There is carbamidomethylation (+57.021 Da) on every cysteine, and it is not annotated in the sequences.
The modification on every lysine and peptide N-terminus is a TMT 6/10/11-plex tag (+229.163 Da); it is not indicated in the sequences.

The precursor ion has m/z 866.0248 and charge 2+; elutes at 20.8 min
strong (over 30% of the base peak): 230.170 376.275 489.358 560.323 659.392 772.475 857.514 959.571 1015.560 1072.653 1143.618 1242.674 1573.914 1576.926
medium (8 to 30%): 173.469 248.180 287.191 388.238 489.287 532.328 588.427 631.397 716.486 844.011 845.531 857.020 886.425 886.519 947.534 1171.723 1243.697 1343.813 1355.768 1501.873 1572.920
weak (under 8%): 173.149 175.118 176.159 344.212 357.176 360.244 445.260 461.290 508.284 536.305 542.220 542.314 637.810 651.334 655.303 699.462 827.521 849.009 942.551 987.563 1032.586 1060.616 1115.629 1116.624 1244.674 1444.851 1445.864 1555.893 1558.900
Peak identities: 230.170 [whole tag], 287.191 [b1], 357.176 [int(LNE)], 360.244 [a2], 376.275 [y1], 388.238 [b2], 461.290 [a3], 489.287 [b3], 489.358 [y2], 532.328 [a4], 542.314 [b4-H2O], 560.323 [b4], 588.427 [y3], 631.397 [a5], 659.392 [b5], 699.462 [y4-NH3], 716.486 [y4], 772.475 [b6], 827.521 [y5-H2O], 845.531 [y5], 857.020 [prec-H2O 2+], 857.514 [prec-NH3 2+], 886.519 [b7], 942.551 [y6-NH3], 959.571 [y6], 987.563 [a8], 1015.560 [b8], 1072.653 [y7], 1115.629 [a9], 1116.624 [a9 iso1], 1143.618 [b9], 1171.723 [y8], 1343.813 [y10], 1355.768 [b11], 1444.851 [y11], 1445.864 [y11 iso1]
Match: GTTAVLNEQVIK (99%)
Elemental formula: C71[13C]8H137N17[15N]2O23
Mass error: +0.4 ppm
Intensity explained: 75%
Protein: proteasome endopeptidase complex (CTHT_0054640, G0SBS7)
Location: 236-247

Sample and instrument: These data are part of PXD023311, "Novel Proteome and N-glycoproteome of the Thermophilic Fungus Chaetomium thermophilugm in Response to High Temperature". Organism: Thermochaetoides thermophila. Recorded for this sample: strain: CGMCC 3.17990; material: mycelium; medium: CCM medium; time: 3 days growth; temperature: 30, 50 and 55 °C mixed in one TMT set; fraction: 5. The enzyme used for digestion was trypsin. The spectra come from Q Exactive Plus, and fragmentation was by HCD.